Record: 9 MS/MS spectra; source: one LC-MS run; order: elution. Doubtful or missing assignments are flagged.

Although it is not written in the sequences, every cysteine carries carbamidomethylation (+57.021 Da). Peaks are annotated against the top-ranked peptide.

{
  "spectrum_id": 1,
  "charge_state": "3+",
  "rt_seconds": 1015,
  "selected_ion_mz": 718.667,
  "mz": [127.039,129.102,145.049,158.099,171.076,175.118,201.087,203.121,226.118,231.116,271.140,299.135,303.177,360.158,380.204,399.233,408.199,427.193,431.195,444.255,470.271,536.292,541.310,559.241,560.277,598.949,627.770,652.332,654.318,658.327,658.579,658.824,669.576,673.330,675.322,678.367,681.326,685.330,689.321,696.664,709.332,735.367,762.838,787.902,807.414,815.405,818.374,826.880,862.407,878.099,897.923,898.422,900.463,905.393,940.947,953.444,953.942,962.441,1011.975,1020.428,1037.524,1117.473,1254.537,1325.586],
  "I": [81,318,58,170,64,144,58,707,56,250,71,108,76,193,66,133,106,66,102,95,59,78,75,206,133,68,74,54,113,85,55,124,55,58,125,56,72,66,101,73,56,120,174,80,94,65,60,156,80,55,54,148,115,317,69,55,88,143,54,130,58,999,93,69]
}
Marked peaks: y1 +R = 175.118; y2 +Q = 303.177; y4 +QQ(deam) = 560.277; y5 +E = 689.321; y6 +E = 818.374; y7 +S = 905.393; y8 +D = 1020.428; y9 +P = 1117.473; y9++ = 559.241; y10 +H = 1254.537; y10++ = 627.770; y11 +A = 1325.586; y14++ +GAA = 762.838; y15++ +K = 826.880; y16++ +A = 862.407; y17++ +A = 897.923; y17+++ = 598.949; y18++ +E = 962.441; y19++ +V = 1011.975; b2 +MV = 231.116; b3 +E = 360.158; b4 +A = 431.195; b10 = 900.463; b11 +H = 1037.524; y18-H2O++ = 953.444; y18-NH3++ = 953.942; a2 = 203.121; int. EA = 201.087; int. GAAA = 271.140
Putative peptide: MVEAAKGAAAHPDSEEQQ(deam)QR
Conf.: toss-up, 50%
Alternatives: MVEAAKGAAAHPDSEEQ(deam)QQR [toss-up, 40%]; MVEAAKGAAAHPDSEEQQQ(deam)R [long shot, 5%]
The fragments leave the site open.
Species: Homo sapiens
Neutral mass: 2152.979 Da

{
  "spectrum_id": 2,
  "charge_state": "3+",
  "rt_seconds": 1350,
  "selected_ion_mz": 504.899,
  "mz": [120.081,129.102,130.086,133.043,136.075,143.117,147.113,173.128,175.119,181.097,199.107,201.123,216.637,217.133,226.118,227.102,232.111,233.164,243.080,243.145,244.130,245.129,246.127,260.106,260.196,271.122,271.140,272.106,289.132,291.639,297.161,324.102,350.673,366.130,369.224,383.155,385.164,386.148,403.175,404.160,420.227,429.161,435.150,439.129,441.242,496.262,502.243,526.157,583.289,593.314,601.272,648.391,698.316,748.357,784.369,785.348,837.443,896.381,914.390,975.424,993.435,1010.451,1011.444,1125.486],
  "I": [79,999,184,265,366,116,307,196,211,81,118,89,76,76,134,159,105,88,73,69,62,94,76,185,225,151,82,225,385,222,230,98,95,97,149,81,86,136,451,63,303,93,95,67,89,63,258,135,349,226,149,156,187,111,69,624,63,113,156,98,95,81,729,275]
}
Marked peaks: y1 +K = 147.113; y2 +L = 260.196; y3 +C = 420.227; y4 +Y = 583.289; y5 +N(deam) = 698.316; y6 +S = 785.348; y7 +E = 914.390; y8 +P = 1011.444; y9 +N = 1125.486; b2 +VC = 260.106; b4 +KN = 502.243; y1-H2O = 129.102; y1-NH3 = 130.086; y7-H2O = 896.381; y8-H2O = 993.435; b5-NH3++ = 291.639; a2 = 232.111; int. PE-CO = 199.107; int. PE = 227.102; int. KN = 243.145; int. CK = 289.132; int. YC = 324.102; int. SN(deam)Y = 366.130; int. CKN = 403.175; int. PESN(deam) = 429.161; int. N(deam)YC = 439.129; int. SN(deam)YC = 526.157; imm. C(cam) = 133.043; imm. Y = 136.075
Putative peptide: VCKNPESN(deam)YCLK
Conf.: near certain, 99%
Alternatives: none found
Chemical formula: C63H101N17O22S2
Explained intensity: 66%
Species: Homo sapiens
Neutral mass: 1511.675 Da

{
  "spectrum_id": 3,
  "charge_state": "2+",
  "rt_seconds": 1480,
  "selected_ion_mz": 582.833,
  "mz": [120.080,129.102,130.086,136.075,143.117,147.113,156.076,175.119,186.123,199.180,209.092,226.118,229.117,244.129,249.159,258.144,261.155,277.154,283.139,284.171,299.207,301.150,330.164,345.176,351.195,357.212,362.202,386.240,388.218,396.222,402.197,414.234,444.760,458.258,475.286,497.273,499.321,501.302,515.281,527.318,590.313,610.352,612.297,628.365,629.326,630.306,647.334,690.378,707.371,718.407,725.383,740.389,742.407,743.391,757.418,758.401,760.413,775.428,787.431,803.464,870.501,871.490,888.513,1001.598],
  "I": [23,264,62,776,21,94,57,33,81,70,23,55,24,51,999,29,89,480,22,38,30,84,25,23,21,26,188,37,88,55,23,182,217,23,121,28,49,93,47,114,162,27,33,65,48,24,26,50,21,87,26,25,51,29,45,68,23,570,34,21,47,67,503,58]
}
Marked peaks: y1 +K = 147.113; y2 +N = 261.155; y3 +T = 362.202; y4 +I = 475.286; y5 +D = 590.313; y6 +K = 718.407; y7 +G = 775.428; y7++ = 388.218; y8 +I = 888.513; y8++ = 444.760; y9 +L = 1001.598; y9++ = 501.302; b2 +YL = 277.154; b6 = 690.378; b7 +I = 803.464; y1-H2O = 129.102; y1-NH3 = 130.086; y2-NH3 = 244.129; y3-NH3 = 345.176; y4-NH3 = 458.258; y6-NH3++ = 351.195; y7-H2O = 757.418; y7-NH3 = 758.401; y8-H2O = 870.501; y8-NH3 = 871.490; a2 = 249.159; int. GK = 186.123; int. DI = 229.117; int. IGK = 299.207; int. GKD = 301.150; int. DIT = 330.164; int. KDI = 357.212; int. IGKD = 414.234; imm. Y = 136.075
Putative peptide: YLIGKDITNK
Conf.: near certain, 99%
Alternatives: none found
Chemical formula: C53H89N13O16
Explained intensity: 83%
Species: Homo sapiens
Neutral mass: 1163.651 Da

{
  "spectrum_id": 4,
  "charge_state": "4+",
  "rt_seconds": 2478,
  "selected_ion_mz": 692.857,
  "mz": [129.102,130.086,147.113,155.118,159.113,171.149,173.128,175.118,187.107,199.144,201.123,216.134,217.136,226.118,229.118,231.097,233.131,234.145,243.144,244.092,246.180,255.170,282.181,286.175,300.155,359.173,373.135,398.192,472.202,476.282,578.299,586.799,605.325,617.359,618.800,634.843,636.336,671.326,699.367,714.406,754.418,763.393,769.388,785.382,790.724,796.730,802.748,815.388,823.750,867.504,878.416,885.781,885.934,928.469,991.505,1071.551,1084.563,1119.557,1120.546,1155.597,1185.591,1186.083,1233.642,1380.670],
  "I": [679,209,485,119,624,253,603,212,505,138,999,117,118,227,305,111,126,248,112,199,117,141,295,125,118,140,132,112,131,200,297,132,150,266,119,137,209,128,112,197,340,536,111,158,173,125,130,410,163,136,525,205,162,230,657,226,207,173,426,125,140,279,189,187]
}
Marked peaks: y1 +K = 147.113; y2 +S = 234.145; y4 +NK = 476.282; y5 +E = 605.325; y7 +GT = 763.393; y8 +D = 878.416; y9 +L = 991.505; y10 +E = 1120.546; y11 +I = 1233.642; y12 +M(ox) = 1380.670; y15++ +DKF = 885.934; y20++ = 1185.591; y20+++ = 790.724; y21+++ +V = 823.750; y23+++ +SV = 885.781; b2 +LS = 201.123; y1-H2O = 129.102; y1-NH3 = 130.086; y2-H2O = 216.134; y19-NH3++ = 1119.557; b3-H2O = 282.181; a2 = 173.128; int. SV-CO = 159.113; int. VV-CO = 171.149; int. SV = 187.107; int. VV = 199.144; int. LD = 229.118; int. TE = 231.097; int. NK = 243.144; int. DQ = 244.092; int. SVV = 286.175; int. DQE = 373.135; int. VDQE = 472.202; y20++ 13C = 1186.083
Putative peptide: LSVVDQEKVDKFM(ox)IELDGTENKSK
Conf.: near certain, 99%
Alternatives: none found
Chemical formula: C119H198N30O43S
Explained intensity: 67%
Species: Homo sapiens
Neutral mass: 2767.399 Da

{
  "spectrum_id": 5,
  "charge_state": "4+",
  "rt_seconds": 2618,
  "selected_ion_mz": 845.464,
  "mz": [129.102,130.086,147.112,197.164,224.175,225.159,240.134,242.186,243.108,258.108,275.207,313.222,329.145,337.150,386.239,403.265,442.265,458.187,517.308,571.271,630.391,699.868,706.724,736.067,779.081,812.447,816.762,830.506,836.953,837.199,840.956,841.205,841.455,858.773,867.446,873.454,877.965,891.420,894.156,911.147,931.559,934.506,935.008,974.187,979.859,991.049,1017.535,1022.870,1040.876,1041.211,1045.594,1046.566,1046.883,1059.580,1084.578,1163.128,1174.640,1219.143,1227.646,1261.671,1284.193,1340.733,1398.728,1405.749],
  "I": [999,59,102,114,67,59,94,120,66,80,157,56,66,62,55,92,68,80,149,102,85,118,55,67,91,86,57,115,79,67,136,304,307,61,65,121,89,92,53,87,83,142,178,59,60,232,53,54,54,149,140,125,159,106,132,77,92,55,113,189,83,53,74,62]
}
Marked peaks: y1 +K = 147.112; y2 +K = 275.207; y3 +Q = 403.265; y4 +N = 517.308; y5 +I = 630.391; y7 +SL = 830.506; y8 +T = 931.559; y9 +N = 1045.594; y10 +Q(deam) = 1174.640; y11 +S = 1261.671; y12 +H = 1398.728; y12++ = 699.868; y20++ = 1163.128; y21++ +E = 1227.646; y22++ +I = 1284.193; y23++ +L = 1340.733; y23+++ = 894.156; y25+++ +QE = 979.859; y26+++ +E = 1022.870; b2 +KL = 242.186; b3 +A = 313.222; b4 +E = 442.265; b7 +QEL = 812.447; b15++ = 877.965; b16++ +L = 934.506; b17++ +L = 991.049; b18++ +H = 1059.580; b18+++ = 706.724; b21+++ +SQ(deam)N = 816.762; y1-H2O = 129.102; y1-NH3 = 130.086; y3-NH3 = 386.239; y21-NH3++ = 1219.143; b2-H2O = 224.175; b2-NH3 = 225.159; precursor-H2O++++ = 840.956; precursor-NH3++++ = 841.205; int. NQ = 243.108; int. EQ = 258.108; int. AEQ = 329.145; int. AEQE = 458.187; precursor-NH3++++ 13C = 841.455; b16++ 13C = 935.008
Putative peptide: KLAEQELIETSERVQLLHSQ(deam)NTSLINQKK
Conf.: toss-up, 60%
Alternatives: KLAEQELIETSERVQLLHSQN(deam)TSLINQKK [toss-up, 40%]
The fragments leave the site open.
Neutral mass: 3377.827 Da

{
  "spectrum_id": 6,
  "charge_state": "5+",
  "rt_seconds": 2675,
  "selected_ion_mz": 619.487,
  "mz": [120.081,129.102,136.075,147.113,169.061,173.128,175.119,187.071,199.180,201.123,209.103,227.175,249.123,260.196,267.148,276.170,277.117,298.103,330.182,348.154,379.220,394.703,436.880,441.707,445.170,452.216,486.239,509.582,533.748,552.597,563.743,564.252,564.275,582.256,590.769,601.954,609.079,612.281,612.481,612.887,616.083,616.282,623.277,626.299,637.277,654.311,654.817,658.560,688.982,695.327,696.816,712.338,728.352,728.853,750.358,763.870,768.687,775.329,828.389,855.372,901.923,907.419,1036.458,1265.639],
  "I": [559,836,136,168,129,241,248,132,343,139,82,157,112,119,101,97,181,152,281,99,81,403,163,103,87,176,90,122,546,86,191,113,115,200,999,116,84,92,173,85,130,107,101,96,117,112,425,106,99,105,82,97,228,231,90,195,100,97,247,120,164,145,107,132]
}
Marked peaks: y1 +R = 175.119; y6++ = 330.182; y7++ +E = 394.703; y8++ +D = 452.216; y9++ +Y = 533.748; y10++ +N = 590.769; y11++ +K = 654.817; y11+++ = 436.880; y12++ +F = 728.352; y13++ +A = 763.870; y13+++ = 509.582; y14++ +E = 828.389; y14+++ = 552.597; y15++ +F = 901.923; y17+++ +DF = 688.982; b2 +EG = 187.071; y10-NH3++ = 582.256; b2-H2O = 169.061; b3-H2O = 298.103; b4-H2O = 445.170; b10-H2O++ = 563.743; b11-H2O++ = 637.277; b13-H2O++ = 775.329; precursor-NH3^5 = 616.083; int. AH = 209.103; int. EF-CO = 249.123; int. FK = 276.170; int. EF = 277.117; int. FEA = 348.154; imm. F = 120.081; imm. Y = 136.075; precursor-NH3^5 13C = 616.282; y12++ 13C = 728.853
Putative peptide: EGEFEKAHTDFFEAFKNYDESGSPRR
Conf.: near certain, 99%
Alternatives: none found
Chemical formula: C137H193N37O46
Explained intensity: 61%
Species: Homo sapiens
Neutral mass: 3092.399 Da

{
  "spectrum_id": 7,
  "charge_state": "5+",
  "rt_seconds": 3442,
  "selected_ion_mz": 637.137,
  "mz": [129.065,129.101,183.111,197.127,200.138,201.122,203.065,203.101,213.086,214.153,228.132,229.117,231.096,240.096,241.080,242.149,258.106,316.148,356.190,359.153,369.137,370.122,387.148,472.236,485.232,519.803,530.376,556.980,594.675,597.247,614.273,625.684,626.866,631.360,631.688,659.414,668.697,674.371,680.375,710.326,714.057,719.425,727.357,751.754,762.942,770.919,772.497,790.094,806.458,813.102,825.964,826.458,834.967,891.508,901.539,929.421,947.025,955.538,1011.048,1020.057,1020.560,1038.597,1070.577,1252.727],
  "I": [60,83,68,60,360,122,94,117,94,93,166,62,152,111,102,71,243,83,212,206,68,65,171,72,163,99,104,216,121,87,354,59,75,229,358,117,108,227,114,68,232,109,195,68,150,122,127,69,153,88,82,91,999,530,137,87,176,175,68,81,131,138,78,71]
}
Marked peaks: y4 = 530.376; y5 +E = 659.414; y6 +L = 772.497; y7 +E = 901.539; y8 +H = 1038.597; y8++ = 519.803; y10 +TI = 1252.727; y10++ = 626.866; y12++ +GK = 719.425; y13++ +S = 762.942; y14++ +S = 806.458; y15++ +G = 834.967; y15+++ = 556.980; y16++ +L = 891.508; y16+++ = 594.675; y17++ +Q = 955.538; y18++ +E = 1020.057; y18+++ = 680.375; y19++ +T = 1070.577; y19+++ = 714.057; y20+++ +L = 751.754; y21+++ +D = 790.094; b2 +NL = 228.132; b3 +Q = 356.190; b4 +E = 485.232; b5 +E = 614.273; b6 +I = 727.357; b8 +SD = 929.421; y1-H2O = 129.101; y15-H2O++ = 825.964; y15-NH3++ = 826.458; y17-NH3++ = 947.025; y18-H2O++ = 1011.048; b5-NH3 = 597.247; b6-NH3 = 710.326; a2 = 200.138; int. IS-H2O = 183.111; int. IS = 201.122; int. SD = 203.065; int. TE-CO = 203.101; int. TE-H2O = 213.086; int. LQ-CO = 214.153; int. DL = 229.117; int. TE = 231.096; int. QE-H2O = 240.096; int. LQ = 242.149; int. QE = 258.106; int. ISD = 316.148; int. TEQ = 359.153; int. QEE-H2O = 369.137; int. QEE = 387.148; int. LTEQ = 472.236; y18++ 13C = 1020.560
Putative peptide: NLQEEISDLTEQLGSSGKTIHELEKVRK
Conf.: near certain, 99%
Alternatives: none found
Chemical formula: C135H229N39O49
Explained intensity: 85%
Species: Homo sapiens
Neutral mass: 3180.649 Da

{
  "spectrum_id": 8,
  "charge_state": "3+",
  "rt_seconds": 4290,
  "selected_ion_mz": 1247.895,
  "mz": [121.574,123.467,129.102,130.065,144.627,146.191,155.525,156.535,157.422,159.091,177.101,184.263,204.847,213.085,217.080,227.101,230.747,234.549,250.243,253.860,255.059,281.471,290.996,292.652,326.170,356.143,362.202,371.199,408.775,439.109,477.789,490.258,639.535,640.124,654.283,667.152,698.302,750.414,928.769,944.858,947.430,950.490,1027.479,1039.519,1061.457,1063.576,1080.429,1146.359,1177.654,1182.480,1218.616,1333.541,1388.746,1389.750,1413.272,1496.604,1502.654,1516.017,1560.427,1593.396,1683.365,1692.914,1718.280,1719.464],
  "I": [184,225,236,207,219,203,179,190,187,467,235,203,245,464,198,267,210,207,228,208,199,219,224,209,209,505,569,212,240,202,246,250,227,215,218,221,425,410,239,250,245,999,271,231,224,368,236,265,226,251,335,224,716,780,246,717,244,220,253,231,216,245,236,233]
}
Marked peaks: y3 +SQK = 362.202; y4 +Q = 490.258; y6 +FL = 750.414; y8 +AE = 950.490; y9 +I = 1063.576; y12 +PDL = 1388.746; b9 = 1080.429; b12 +TWE = 1496.604; y1-H2O = 129.102; y25-NH3++ = 1502.654; int. PDL = 326.170; int. EPE = 356.143; int. PEENLD = 698.302; imm. W = 159.091; y12 13C = 1389.750
Putative peptide: WKGFSDEDN(deam)TWEPEENLDCPDLIAEFLQSQK
Conf.: very likely, 85%
Alternatives: none found
Chemical formula: C165H237N39O59S
Explained intensity: 39%
Species: Homo sapiens
Neutral mass: 3740.663 Da

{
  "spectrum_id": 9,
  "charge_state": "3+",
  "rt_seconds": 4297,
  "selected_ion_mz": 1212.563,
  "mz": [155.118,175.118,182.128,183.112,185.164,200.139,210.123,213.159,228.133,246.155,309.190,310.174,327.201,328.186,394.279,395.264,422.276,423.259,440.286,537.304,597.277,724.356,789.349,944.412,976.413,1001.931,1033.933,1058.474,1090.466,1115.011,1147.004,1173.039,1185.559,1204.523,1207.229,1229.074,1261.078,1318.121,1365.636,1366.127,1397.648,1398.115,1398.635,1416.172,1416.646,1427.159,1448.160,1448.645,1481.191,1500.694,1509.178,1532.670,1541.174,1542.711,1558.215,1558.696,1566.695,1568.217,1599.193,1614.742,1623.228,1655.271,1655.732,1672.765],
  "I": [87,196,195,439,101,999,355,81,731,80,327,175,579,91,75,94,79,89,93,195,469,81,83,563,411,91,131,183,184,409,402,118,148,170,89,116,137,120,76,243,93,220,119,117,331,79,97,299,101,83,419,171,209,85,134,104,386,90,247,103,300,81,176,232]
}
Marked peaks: y1 +R = 175.118; y4 +QYM = 597.277; y16++ = 976.413; y17++ +D = 1033.933; y18++ +L = 1090.466; y19++ +I = 1147.004; y20++ +D = 1204.523; y21++ +L = 1261.078; y24++ +TCL = 1448.160; y26++ +GE = 1541.174; b2 +QV = 228.133; b3 +V = 327.201; b4 +I = 440.286; y16-CH4SO++ = 944.412; y17-CH4SO++ = 1001.931; y18-CH4SO++ = 1058.474; y19-CH4SO++ = 1115.011; y21-CH4SO++ = 1229.074; y26-CH4SO++ = 1509.178; y26-NH3++ = 1532.670; b2-H2O = 210.123; b3-H2O = 309.190; b3-NH3 = 310.174; b4-H2O = 422.276; b4-NH3 = 423.259; b5-H2O = 537.304; b7-NH3 = 724.356; a2 = 200.139; int. VI-CO = 185.164; int. VI = 213.159; int. VID = 328.186
Putative peptide: QVVIDGETCLLDILDTAGQEEYSAM(ox)RDQYMR
Conf.: likely, 75%
Alternatives: QVVIDGETCLLDILDTAGQEEYSAMRDQYM(ox)R [long shot, 15%]
The fragments leave the site open.
Neutral mass: 3634.667 Da

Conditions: Species: Homo sapiens. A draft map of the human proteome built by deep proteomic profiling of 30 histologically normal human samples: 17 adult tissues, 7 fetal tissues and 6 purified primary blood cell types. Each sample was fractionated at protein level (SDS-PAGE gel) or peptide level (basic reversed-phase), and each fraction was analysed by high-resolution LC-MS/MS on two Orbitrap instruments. Sample conditions: clinical group: histologically normal; time: fetal; material: heart; extract: basic reversed-phase peptide fractionation; method: basic reversed-phase fractionation, LTQ Orbitrap Elite; fraction: 05. Proteolysis: trypsin. Dissociation method: HCD.